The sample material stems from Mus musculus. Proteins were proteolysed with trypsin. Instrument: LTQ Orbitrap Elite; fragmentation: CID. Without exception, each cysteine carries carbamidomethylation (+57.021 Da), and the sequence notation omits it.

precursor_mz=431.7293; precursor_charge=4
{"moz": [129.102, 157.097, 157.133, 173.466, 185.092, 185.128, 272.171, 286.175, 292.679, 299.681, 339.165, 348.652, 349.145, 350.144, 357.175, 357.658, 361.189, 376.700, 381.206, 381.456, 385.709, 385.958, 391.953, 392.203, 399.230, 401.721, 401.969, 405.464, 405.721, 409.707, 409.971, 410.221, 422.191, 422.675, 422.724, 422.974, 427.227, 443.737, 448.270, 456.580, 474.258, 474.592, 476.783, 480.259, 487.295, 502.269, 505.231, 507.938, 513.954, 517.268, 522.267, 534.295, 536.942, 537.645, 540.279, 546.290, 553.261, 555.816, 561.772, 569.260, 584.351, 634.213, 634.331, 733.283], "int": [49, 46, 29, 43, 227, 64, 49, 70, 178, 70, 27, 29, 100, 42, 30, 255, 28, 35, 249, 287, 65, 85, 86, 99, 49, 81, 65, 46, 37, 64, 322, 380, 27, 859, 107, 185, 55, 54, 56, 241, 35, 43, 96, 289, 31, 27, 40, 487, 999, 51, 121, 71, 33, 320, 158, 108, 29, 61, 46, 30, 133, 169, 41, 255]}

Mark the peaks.
y2+ 272.17, y4+ 487.30, y5+ 584.35, y5++ 292.68, y8++ 448.27, y9++ 476.78, y10++ 534.30, y11+++ 399.23, y13+++ 456.58, y14+++ 480.26, y15++++ 385.71, y16+++ 546.29, y16++++ 409.97, b2+ 185.09, b4+ 357.18, b16+++ 517.27, b4-H2O+ 339.17, b11-H2O++ 505.23, b12-H2O++ 561.77, a2+ 157.10, parent-H2O++++ 427.23, y15++++ 13C 385.96, y16++++ 13C 410.22

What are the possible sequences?
1) SPTAGDKDGPTLPSKPR (0.99)